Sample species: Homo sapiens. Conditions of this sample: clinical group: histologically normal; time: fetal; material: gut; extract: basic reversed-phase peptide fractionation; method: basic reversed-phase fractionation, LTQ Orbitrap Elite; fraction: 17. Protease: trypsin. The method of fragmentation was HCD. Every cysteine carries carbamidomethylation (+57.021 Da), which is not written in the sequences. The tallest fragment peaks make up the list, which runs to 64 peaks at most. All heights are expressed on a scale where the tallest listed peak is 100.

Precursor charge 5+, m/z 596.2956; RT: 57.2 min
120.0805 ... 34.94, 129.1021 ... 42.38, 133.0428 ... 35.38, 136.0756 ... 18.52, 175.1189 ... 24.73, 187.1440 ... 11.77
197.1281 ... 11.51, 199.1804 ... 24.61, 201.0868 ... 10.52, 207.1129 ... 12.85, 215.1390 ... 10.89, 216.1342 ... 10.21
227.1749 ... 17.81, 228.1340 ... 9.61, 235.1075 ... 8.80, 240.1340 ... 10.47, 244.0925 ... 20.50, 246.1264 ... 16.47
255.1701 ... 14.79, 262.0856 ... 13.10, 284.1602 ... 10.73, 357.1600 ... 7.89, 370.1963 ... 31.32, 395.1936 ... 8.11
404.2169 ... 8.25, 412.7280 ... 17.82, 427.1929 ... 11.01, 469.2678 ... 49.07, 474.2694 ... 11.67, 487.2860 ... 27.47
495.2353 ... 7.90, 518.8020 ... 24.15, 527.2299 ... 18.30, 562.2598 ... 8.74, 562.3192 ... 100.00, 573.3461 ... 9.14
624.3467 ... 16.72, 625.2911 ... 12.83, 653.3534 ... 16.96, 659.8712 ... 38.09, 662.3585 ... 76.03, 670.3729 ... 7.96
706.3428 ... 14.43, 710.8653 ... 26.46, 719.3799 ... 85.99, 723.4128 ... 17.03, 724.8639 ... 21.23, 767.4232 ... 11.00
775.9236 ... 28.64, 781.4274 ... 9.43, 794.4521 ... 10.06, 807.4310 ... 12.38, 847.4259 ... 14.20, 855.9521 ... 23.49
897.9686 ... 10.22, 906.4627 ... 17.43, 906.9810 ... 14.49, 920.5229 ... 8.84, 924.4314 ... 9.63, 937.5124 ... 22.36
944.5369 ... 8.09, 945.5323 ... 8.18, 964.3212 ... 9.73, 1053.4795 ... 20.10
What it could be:
#1 FSKVEDM(ox)AELTCLNEASVLHNLRER | near certain, 99%
Molecular formula: C125H205N37O43S2
Precursor error: -0.6 ppm
Cleavages seen: 14 of 24
Protein match: Myosin-11 (MYH11, P35749)
Location: 84-108
Peaks accounted for:
175.1189  y1+ +R
573.3461  y4+ +LRE
412.7280  y6++ +HN
469.2678  y7++ +L
518.8020  y8++ +V
562.3192  y9++ +S
662.3585  y11++ +EA
719.3799  y12++ +N
775.9236  y13++ +L
906.4627  y15++ +TC
235.1075  b2+ +FS
706.3428  b6+
427.1929  b7++ +M(ox)
527.2299  b9++ +AE
404.2169  y6-NH3++
653.3534  y11-H2O++
710.8653  y12-NH3++
847.4259  y14-NH3++
625.2911  b11-H2O++
207.1129  a2+
187.1440  internal-LT-CO
197.1281  internal-LT-H2O
201.0868  internal-AE
215.1390  internal-LT
216.1342  internal-SK
228.1340  internal-LN
244.0925  internal-NE
262.0856  internal-TC
120.0805  immonium F
133.0428  immonium C(cam)